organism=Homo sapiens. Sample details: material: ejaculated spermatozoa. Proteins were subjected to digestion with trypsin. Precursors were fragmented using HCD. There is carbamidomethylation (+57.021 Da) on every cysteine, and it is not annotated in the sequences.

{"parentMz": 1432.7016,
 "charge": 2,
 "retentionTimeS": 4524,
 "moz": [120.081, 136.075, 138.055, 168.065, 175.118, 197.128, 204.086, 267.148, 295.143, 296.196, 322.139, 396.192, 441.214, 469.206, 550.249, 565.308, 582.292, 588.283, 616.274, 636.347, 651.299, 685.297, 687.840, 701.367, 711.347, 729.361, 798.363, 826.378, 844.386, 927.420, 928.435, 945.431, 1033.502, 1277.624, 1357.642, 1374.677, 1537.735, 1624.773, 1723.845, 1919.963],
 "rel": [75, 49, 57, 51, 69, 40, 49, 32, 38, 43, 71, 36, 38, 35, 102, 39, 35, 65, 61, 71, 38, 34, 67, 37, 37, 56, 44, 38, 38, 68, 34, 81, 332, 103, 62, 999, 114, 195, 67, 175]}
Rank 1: FFTGYLDTPVVSYPPFPGNEANYLR [99%]
Molecular formula: C137H190N30O38; Precursor mass error: +1.0 ppm; Intensity explained: 87%; Backbone bonds with an ion: 15 of 24; Species: Homo sapiens; Observed mass: 2863.389 Da; Order taken from the database: G4-Y5, P9-V10, P15-F16, P17-E20, N22-L24
Ions assigned: 1374.677 y(12); 1033.502 y(9); 1624.773 y(14); 1919.963 y(17); 1537.735 y(13); 1277.624 y(11); 945.431 b(8); 120.081 Imm-F; 636.347 y(5); 322.139 internal-TGY; 175.118 y(1); 927.420 b(8)-H2O; 1723.845 y(15); 687.840 y(12)²⁺; 588.283 a(5); 1357.642 y(12)-NH3; 616.274 b(5); 729.361 b(6); 136.075 Imm-Y; 296.196 internal-PVV; 197.128 internal-PV; 565.308 y(4); 295.143 b(2); 844.386 b(7); 826.378 b(7)-H2O; 701.367 a(6); 711.347 b(6)-H2O; 396.192 b(3); 469.206 internal-FTGY; 267.148 a(2)